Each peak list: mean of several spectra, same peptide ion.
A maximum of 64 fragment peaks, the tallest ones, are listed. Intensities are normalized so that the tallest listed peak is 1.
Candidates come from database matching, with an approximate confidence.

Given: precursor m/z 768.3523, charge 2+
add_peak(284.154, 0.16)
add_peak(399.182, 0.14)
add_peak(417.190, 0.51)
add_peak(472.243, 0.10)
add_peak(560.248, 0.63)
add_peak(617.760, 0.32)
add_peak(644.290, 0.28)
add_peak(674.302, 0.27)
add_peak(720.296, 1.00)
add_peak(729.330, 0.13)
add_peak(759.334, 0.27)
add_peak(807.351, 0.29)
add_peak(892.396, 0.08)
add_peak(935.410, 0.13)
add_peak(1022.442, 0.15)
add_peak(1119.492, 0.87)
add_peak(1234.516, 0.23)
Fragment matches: 472.243 is y4 | 644.290 is y6 +GD | 807.351 is y7 +Y | 935.410 is y8 +Q | 1022.442 is y9 +S | 1119.492 is y10 +P | 560.248 is y10 2+ | 1234.516 is y11 +D | 617.760 is y11 2+ | 674.302 is y12 2+ +L | 417.190 is b4 | 729.330 is b7 +PSQ | 892.396 is b8 +Y | 284.154 is b3-H2O | 399.182 is b4-H2O | 759.334 is p-H2O 2+
Assignment: STLDPSQYGDHTSK
Match confidence: 0.99
Modified residues: none
Molecular formula: C64H98N18O26
Monoisotopic mass: 1534.6900 Da
Intensity explained: 82%
Order not shown by the fragments: S1-T2, G9-D10, H11-K14

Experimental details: Organism: Zea mays. Fragmentation was carried out by CID.